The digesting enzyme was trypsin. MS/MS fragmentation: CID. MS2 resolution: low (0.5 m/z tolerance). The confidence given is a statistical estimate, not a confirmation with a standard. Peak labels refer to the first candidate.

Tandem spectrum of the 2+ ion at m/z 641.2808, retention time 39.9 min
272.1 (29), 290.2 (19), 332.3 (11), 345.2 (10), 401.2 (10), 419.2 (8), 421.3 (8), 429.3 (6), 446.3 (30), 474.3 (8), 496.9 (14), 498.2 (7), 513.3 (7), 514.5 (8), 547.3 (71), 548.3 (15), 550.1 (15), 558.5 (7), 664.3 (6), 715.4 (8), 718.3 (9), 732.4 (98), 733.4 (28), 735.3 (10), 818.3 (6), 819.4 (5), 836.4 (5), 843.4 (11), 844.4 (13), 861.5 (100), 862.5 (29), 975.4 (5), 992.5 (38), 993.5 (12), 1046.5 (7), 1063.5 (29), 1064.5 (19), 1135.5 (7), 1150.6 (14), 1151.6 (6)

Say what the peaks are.
y3 +NAK 332.3
y4 +N 446.3
y5 +T 547.3
y7 +NA 732.4
y8 +E 861.5
y9 +M 992.5
y9^2 496.9
y10 +A 1063.5
y11 +S 1150.6
b3 +MSA 290.2
b4 +M 421.3
b6 +EN 664.3
b7 +A 735.3
b8 +T 836.4
b10 +NN 1064.5
b11 +A 1135.5
y4-NH3 429.3
y7-NH3 715.4
y8-H2O 843.4
y8-NH3 844.4
y9-NH3 975.4
b3-H2O 272.1
b7-NH3 718.3
b8-H2O 818.3
y5 isotope 548.3
y7 isotope 733.4
y8 isotope 862.5
y9 isotope 993.5
y11 isotope 1151.6

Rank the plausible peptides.
MSAMENATNNAK
Confidence: firm

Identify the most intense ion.
The annotation at m/z 861.5 is y8, which stands for the last 8 residues (ENATNNAK), charge 1+.

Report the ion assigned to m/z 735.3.
Assignment for m/z 735.3: b7, i.e. the first 7 residues (MSAMENA), charge 1+.

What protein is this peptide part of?
ATP synthase gamma chain (atpG, Q6MGM6, Bdellovibrio bacteriovorus), residues 250 to 261.

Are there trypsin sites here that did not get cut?
Zero missed sites.